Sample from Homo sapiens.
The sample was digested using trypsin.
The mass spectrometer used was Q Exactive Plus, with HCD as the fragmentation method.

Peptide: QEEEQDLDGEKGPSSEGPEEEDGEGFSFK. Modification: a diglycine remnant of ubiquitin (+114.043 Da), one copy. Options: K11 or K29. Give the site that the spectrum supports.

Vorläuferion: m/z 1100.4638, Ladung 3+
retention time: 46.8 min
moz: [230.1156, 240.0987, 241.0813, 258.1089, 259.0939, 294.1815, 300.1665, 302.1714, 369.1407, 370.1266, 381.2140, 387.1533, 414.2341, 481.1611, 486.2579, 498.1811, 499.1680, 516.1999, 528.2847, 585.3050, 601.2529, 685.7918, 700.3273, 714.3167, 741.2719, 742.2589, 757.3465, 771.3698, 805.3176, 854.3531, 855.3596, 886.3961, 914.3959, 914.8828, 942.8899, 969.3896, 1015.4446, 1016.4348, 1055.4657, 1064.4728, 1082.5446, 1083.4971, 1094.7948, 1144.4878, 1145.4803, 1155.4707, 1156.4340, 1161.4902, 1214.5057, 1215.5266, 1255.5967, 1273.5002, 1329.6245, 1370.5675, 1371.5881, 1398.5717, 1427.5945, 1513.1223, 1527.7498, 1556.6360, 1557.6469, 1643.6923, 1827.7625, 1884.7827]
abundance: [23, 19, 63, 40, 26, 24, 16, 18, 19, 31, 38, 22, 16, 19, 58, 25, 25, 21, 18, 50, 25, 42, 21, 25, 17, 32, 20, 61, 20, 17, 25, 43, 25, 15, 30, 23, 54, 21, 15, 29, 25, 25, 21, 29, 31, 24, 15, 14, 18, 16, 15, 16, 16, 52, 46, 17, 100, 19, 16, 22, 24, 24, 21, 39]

There is a fit between y(7) at 771.3698, y(9) at 1015.4446 and y(13) at 1427.5945 and K11, and none between y(7) at 771.3698, y(9) at 1015.4446 and y(13) at 1427.5945 and K29. The site turns out to be K11: QEEEQDLDGEK(gg)GPSSEGPEEEDGEGFSFK.

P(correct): 0.99
Fragment ions: a(2) at 230.1156, b(2)-H2O at 240.0987, b(2)-NH3 at 241.0813, b(2) at 258.1089, int(EE) at 259.0939, y(2) at 294.1815, int(K(gg)G) at 300.1665, b(3)-H2O at 369.1407, b(3)-NH3 at 370.1266, y(3) at 381.2140, b(3) at 387.1533, b(4)-H2O at 498.1811, b(4)-NH3 at 499.1680, b(4) at 516.1999, y(4) at 528.2847, y(5) at 585.3050, y(12)++ at 685.7918, b(6)-H2O at 741.2719, b(6)-NH3 at 742.2589, y(7) at 771.3698, b(7)-H2O at 854.3531, y(8) at 886.3961, y(17)++ at 914.3959, y(18)++ at 942.8899, b(8)-H2O at 969.3896, y(9) at 1015.4446, y(19)-NH3++ at 1055.4657, p-NH3+++ at 1094.7948, y(10) at 1144.4878, b(10)-NH3 at 1156.4340, y(22)++ at 1214.5057, y(11) at 1273.5002, y(12) at 1370.5675, b(11)-NH3 at 1398.5717, y(13) at 1427.5945, y(27)-NH3++ at 1513.1223, y(14) at 1556.6360, y(14) isotope at 1557.6469, y(15) at 1643.6923, y(17) at 1827.7625, y(18) at 1884.7827